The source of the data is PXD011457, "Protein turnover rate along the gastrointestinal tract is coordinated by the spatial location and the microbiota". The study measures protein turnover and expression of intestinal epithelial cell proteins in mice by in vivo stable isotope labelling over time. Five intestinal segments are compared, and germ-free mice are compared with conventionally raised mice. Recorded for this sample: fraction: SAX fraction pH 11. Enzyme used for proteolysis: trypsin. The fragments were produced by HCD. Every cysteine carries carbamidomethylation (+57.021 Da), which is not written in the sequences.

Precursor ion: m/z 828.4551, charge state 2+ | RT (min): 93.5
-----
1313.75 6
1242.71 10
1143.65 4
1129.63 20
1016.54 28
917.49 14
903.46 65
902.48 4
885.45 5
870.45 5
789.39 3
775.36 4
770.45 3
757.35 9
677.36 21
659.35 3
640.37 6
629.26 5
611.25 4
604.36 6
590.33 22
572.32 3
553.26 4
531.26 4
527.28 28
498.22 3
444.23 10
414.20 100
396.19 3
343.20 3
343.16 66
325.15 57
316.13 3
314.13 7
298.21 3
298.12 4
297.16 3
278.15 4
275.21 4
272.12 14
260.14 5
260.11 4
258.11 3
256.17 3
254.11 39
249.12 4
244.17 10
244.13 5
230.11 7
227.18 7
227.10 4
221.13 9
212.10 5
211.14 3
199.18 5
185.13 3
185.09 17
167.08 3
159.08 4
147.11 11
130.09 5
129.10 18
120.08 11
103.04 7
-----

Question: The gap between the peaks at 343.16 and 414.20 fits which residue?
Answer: A gap of 71.04 fits alanine (A), residue mass 71.04.

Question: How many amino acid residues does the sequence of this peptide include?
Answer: Peptide length = 16 residues.

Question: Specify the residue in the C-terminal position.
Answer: Lysine, i.e. K.

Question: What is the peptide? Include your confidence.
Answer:
- [Acetyl]-AASAALILPESPSMKK | almost certain

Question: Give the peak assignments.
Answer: y1-H2O = 129.10 | y1-NH3 = 130.09 | y1 = 147.11 | internal AS = 159.08 | b2-H2O = 167.08 | b2 = 185.09 | internal AL = 185.13 | internal LI-CO = 199.18 | internal LP = 211.14 | internal ASA-H2O = 212.10 | internal PE = 227.10 | internal LI = 227.18 | internal ASA = 230.11 | a3 = 244.13 | b3-H2O = 254.11 | internal AAL = 256.17 | internal MK = 260.14 | b3 = 272.12 | y2 = 275.21 | internal PSM-H2O = 298.12 | internal ALI = 298.21 | internal PES = 314.13 | internal PSM = 316.13 | b4-H2O = 325.15 | b4 = 343.16 | internal SAAL = 343.20 | b5-H2O = 396.19 | b5 = 414.20 | internal PSMK = 444.23 | internal PESPS = 498.22 | b6 = 527.28 | y5-H2O = 572.32 | y5 = 590.33 | internal PESPSM = 629.26 | b7 = 640.37 | y6-H2O = 659.35 | y6 = 677.36 | y8-H2O = 885.45 | y8 = 903.46 | y9 = 1016.54 | y10 = 1129.63 | y11 = 1242.71 | y12 = 1313.75